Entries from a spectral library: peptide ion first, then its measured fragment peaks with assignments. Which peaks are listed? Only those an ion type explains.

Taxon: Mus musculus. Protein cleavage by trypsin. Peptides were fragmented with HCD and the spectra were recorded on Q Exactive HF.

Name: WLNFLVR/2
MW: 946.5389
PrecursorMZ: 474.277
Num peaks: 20
120.081 469 F immonium
158.092 89 y(1)-17
159.092 940 W immonium
175.119 648 y(1)
228.134 55 internal LN
233.166 66 internal FL-28
234.123 83 internal NF-28
257.161 113 y(2)-17
261.160 58 internal FL
262.119 124 internal NF
272.176 595 a(2)
274.187 149 y(2)
300.172 90 b(2)
370.246 65 y(3)-17
375.204 200 internal LNF
387.271 242 y(3)
534.341 301 y(4)
631.354 103 y(5)-17
648.382 999 y(5)
761.467 606 y(6)
P(correct): 99%

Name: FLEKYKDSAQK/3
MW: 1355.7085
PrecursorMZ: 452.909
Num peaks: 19
120.081 999 F immonium
129.102 564 y(1)-18
130.087 169 y(1)-17
136.076 138 Y immonium
147.113 149 y(1)
233.165 308 a(2)
257.161 56 y(2)-18
258.145 96 y(2)-17
261.159 46 b(2)
275.172 41 y(2)
421.207 42 internal EKY
433.241 70 y(4)
484.264 70 y(8)^2
539.779 64 y(9)-18^2
540.273 44 y(9)-17^2
548.267 81 y(5)
605.327 79 y(10)^2
676.361 74 y(6)
839.429 86 y(7)
P(correct): 99%

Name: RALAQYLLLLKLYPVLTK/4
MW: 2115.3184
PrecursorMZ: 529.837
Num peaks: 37
129.102 545 y(1)-18
130.086 91 y(1)-17
136.076 999 Y immonium
147.113 154 y(1)
169.134 105 internal PV-28
197.129 134 internal PV
199.180 296 internal LL-28
227.175 279 internal LL
230.151 54 y(2)-18
242.187 109 internal LK
248.161 272 y(2)
249.160 168 internal YL-28
277.154 129 internal YL
310.213 90 internal PVL
313.234 70 a(3)
340.260 70 internal LLL
341.228 188 b(3)
361.245 136 y(3)
384.270 122 a(4)
390.240 75 internal YLL
412.267 356 b(4)
481.308 104 y(8)^2
512.333 101 a(5)
537.851 68 y(9)^2
540.326 618 b(5)
557.367 286 y(5)
594.394 55 y(10)^2
650.934 171 y(11)^2
675.394 205 a(6)
686.364 57 b(6)-17
698.960 42 b(12)^2
703.388 365 b(6)
720.427 142 y(6)
816.474 87 b(7)
833.515 204 y(7)
961.609 130 y(8)
1074.694 58 y(9)
P(correct): 99%

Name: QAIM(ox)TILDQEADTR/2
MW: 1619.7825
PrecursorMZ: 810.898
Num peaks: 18
172.106 120 a(2)
175.119 197 y(1)
182.092 230 b(2)-18
200.103 271 b(2)
276.167 999 y(2)
295.177 108 b(3)-18
296.160 227 b(3)-17
313.186 310 b(3)
391.193 116 y(3)
443.195 131 b(4)-17
462.234 124 y(4)
719.331 288 y(6)
801.894 170 precursor-18^2
834.359 287 y(7)
947.441 553 y(8)
1060.531 203 y(9)
1161.571 252 y(10)
1244.616 132 y(11)-64
P(correct): 99%

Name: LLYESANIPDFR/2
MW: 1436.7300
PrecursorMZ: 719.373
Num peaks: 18
120.081 999 F immonium
136.076 692 Y immonium
175.119 147 y(1)
183.149 38 internal IP-28
199.181 227 a(2)
200.139 146 internal NI-28
211.143 45 internal IP
227.175 129 b(2)
228.134 106 internal NI
265.118 75 internal YE-28
293.113 63 internal YE
322.187 300 y(2)
534.268 130 y(4)
761.389 53 y(6)
832.426 44 y(7)
919.465 126 y(8)
1048.506 65 y(9)
1211.573 79 y(10)
P(correct): 99%